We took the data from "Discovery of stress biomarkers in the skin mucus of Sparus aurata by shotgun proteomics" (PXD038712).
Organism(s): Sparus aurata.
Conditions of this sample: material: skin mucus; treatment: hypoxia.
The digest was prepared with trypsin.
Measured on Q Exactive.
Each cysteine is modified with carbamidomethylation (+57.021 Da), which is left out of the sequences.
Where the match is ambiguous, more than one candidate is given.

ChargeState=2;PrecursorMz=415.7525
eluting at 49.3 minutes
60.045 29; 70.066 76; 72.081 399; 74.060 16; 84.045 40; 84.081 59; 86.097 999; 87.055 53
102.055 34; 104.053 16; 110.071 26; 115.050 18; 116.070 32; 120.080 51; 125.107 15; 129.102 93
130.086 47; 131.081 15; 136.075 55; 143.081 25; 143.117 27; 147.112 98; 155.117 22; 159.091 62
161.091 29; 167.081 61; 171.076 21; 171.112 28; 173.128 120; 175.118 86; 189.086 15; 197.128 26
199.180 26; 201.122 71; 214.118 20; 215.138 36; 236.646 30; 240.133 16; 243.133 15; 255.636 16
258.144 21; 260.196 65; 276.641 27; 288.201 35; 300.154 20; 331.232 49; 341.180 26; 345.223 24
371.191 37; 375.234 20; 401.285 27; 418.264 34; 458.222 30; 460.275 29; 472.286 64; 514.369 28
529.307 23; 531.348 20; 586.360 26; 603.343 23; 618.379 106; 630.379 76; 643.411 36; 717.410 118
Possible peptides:
- LSGIEALK, 99%
Mods: none | Molecular formula: C37H67N9O12 | Precursor error: -0.6 ppm | Bond coverage: 7 of 7 | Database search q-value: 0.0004 | Organism: Sparus aurata | Order not shown by the fragments: none
Explained peaks: 147.11 is y1, 260.20 is y2, 331.23 is y3, 460.28 is y4, 630.38 is y6, 717.41 is y7, 201.12 is b2, 258.14 is b3, 129.10 is y1-H2O, 130.09 is y1-NH3, 240.13 is b3-H2O, 173.13 is a2, 143.12 is int. GI-CO, 171.11 is int. GI, 215.14 is int. IE-CO, 243.13 is int. IE, 300.15 is int. GIE, 371.19 is int. GIEA, 60.05 is imm. S, 84.05 is imm. E-H2O, 84.08 is imm. K-NH3, 86.10 is imm. L/I, 102.06 is imm. E